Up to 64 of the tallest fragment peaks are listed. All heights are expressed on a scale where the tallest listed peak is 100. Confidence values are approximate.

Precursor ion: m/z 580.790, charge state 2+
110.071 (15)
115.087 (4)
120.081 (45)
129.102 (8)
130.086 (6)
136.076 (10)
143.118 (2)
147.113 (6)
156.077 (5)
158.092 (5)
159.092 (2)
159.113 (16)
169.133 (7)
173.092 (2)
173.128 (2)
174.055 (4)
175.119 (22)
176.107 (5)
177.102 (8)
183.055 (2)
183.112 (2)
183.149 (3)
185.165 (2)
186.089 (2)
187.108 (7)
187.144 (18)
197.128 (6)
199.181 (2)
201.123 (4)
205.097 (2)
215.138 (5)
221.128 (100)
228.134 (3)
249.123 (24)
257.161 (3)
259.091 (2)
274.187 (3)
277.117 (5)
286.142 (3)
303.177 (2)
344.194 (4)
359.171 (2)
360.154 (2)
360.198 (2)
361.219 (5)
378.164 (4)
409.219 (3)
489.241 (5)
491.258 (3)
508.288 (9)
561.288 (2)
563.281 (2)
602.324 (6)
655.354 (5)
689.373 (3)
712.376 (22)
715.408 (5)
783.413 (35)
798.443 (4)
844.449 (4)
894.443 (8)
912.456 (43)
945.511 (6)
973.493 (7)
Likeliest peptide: TFEAGFFSVR
Reliability: 99%
Mods: none | Molecular formula: C55H77N13O15 | Calculated monoisotopic mass: 1159.5662 Da | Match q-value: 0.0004
Peak assignments: 120.081 immonium F; 158.092 y1-NH3; 159.113 internal SV-CO; 175.119 y1; 177.102 internal GF-CO; 187.108 internal SV; 205.097 internal GF; 221.128 a2; 249.123 b2; 257.161 y2-NH3; 274.187 y2; 277.117 internal FE; 344.194 y3-NH3; 360.154 b3-H2O; 361.219 y3; 378.164 b3; 491.258 y4-NH3; 508.288 y4; 655.354 y5; 712.376 y6; 783.413 y7; 894.443 y8-H2O; 912.456 y8

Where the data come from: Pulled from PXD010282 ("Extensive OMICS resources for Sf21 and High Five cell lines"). Species listed for the study: Spodoptera frugiperda and Trichoplusia ni. Conditions of this sample: strain: Sf21; material: cells; extract: tryptic peptides, high pH reversed-phase prefractionated; method: MaxQuant Andromeda peak list, HCD FTMS. Proteins were cut into peptides with trypsin. Fragment m/z values are singly charged equivalents where a charge could be assigned, and as recorded otherwise.